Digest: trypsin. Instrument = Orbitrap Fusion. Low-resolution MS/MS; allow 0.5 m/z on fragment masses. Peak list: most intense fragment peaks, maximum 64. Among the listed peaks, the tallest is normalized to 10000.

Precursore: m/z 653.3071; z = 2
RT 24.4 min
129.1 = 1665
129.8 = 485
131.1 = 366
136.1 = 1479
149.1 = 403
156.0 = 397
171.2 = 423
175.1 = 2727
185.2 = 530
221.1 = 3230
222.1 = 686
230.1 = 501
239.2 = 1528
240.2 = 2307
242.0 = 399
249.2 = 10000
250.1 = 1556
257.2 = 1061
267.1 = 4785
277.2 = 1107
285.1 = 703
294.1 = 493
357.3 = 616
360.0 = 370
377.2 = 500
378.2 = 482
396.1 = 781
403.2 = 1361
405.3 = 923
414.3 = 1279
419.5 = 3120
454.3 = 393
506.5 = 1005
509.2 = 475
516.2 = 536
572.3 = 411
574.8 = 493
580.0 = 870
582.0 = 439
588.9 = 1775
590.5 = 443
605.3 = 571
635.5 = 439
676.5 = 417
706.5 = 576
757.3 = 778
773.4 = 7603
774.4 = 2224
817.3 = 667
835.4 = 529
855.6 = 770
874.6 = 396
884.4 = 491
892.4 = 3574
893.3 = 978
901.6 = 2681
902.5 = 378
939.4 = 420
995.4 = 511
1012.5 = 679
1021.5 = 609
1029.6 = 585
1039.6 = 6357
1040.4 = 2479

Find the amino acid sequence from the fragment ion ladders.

For the precursor at m/z 653.3071 in charge state 2+, the neutral mass is 1304.600 Da.

The y ions, taken from the C-terminus, build up from water plus a proton (19.018):
y1 175.1: +156.1 = R
y3 377.2: +202.1 = a gap (could be A + M, or D + S, or T + T, in either order)
y5 605.3: +228.1 = a gap (could be D + L/I, or E + V, or M + P, or N + N, in either order)
y6 706.5: +101.2 = T
y7 835.4: +128.9 = E
y8 892.4: +57.0 = G
y9 1039.6: +147.2 = F
From the end of the y ladder to the whole peptide (MH+): 266.0 = a gap (could be E + H, in either order)

With a proton (1.007) as the starting point, the b ladder from the N-terminus reads:
b2 267.1: +266.1 = a gap (could be E + H, in either order)
b3 414.3: +147.2 = F

Reading, N- to C-terminus: <266.1>FGET<228.1><202.1>R (unresolved stretches are given as masses).

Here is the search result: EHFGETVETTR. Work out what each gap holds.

EH accounts for the 266.1 gap (calc. 266.102).
VE accounts for the 228.1 gap (calc. 228.111).
TT accounts for the 202.1 gap (calc. 202.095).
Total: 1304.600 Da calculated, 1304.600 Da from the precursor.

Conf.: confident
Peak assignments:
175.1 y(1)
239.2 a(2)
249.2 b(2)-18
267.1 b(2)
377.2 y(3)
414.3 b(3)
572.3 a(5)
580.0 y(10)-18(2+)
588.9 y(10)(2+)
605.3 y(5)
706.5 y(6)
835.4 y(7)
892.4 y(8)
893.3 y(8)+i
1012.5 b(9)-18
1021.5 y(9)-18
1039.6 y(9)
1040.4 y(9)+i